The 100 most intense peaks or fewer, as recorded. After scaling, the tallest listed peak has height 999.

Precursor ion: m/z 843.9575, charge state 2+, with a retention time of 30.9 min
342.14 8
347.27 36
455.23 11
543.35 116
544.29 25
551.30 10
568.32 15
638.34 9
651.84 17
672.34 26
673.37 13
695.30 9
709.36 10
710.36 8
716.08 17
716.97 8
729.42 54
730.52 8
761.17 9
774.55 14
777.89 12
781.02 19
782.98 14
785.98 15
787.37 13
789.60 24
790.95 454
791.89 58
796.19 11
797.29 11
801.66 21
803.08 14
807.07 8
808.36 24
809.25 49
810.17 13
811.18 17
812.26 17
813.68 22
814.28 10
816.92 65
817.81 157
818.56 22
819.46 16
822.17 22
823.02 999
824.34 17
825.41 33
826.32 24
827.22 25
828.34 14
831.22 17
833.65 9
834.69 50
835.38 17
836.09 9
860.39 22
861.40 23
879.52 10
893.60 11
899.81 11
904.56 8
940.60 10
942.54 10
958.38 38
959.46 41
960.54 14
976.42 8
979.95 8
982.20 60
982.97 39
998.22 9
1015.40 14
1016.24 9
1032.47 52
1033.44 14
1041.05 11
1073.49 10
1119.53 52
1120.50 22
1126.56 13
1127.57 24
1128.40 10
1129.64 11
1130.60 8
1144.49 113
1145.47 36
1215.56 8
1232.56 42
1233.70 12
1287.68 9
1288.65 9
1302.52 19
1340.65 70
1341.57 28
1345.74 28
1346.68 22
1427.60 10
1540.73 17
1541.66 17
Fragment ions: y_5 (543.35) | b_12 (1144.49) | b_14 (1340.65) | y_7 (729.42) | y_11 (1119.53) | y_10 (1032.47) | y_12 (1232.56) | y_3 (347.27) | b_12+i (1145.47) | y_13 (1345.74) | b_14+i (1341.57) | y_6 (672.34) | y_5+i (544.29) | b_12-NH3 (1127.57) | y_13+i (1346.68) | y_11+i (1120.50) | y_10+i (1033.44) | y_6+i (673.37) | y_12+i (1233.70) | b_12-NH3+i (1128.40) | y_7+i (730.52)
First choice: NAGVLLSGM[+15.9949]VGEPVSIK
Match confidence: 99%
Monoisotopic mass: 1685.9022 Da; Precursor error: -1.0 ppm; Intensity explained: 21%; Backbone bonds with an ion: 8 of 16; Order not shown by the fragments: N1-V4, G8-V10, P13-V14, S15-K17

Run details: Taxonomy: Eubacterium limosum. Experimental condition: strain: ATCC 8486; genome: CP019962.1; material: cells; treatment: gamma-butyrobetaine as growth substrate; dose: 50 mM; medium: defined anaerobic low salt medium. Enzymatic digestion was performed using trypsin. Acquisition was done on Orbitrap Fusion. Fragment m/z values are accurate only to about 0.5.